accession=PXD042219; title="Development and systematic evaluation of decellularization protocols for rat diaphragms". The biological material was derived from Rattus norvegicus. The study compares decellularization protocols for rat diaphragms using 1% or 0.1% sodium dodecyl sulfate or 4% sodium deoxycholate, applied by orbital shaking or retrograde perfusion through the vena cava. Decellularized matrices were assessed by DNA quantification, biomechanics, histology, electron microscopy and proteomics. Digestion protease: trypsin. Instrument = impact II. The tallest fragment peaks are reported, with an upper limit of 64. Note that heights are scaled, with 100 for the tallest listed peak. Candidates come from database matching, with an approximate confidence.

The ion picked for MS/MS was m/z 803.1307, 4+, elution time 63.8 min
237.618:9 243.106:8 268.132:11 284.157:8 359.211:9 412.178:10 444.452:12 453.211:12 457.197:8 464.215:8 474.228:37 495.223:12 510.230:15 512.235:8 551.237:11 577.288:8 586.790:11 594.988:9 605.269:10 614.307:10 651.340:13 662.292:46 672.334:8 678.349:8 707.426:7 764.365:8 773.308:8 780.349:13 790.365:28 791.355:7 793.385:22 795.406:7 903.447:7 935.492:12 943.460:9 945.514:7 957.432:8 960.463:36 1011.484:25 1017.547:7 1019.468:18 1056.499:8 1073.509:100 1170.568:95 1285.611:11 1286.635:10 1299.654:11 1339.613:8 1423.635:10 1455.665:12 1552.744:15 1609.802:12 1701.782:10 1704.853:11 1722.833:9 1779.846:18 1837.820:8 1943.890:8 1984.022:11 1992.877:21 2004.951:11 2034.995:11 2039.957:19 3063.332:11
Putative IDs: {"GGAGPP[Oxidation]GPEGGKGPAGPP[Oxidation]GPP[Oxidation]GTSGPP[Oxidation]GLQGMP[Oxidation]GER": 0.30}
Identified fragments: 474.23 y4; 237.62 y4²⁺; 605.27 y5; 662.29 y6; 790.37 y7; 903.45 y8; 960.46 y9; 1073.51 y10; 1170.57 y11; 957.43 y31³⁺; 243.11 b4; 453.21 b6; 510.23 b7; 764.37 b19²⁺; 2039.96 b25; 457.20 y4-NH3; 1455.67 y15-NH3; 1339.61 b17-H2O; 1011.48 b25-H2O²⁺; 268.13 int GPP[Oxidation]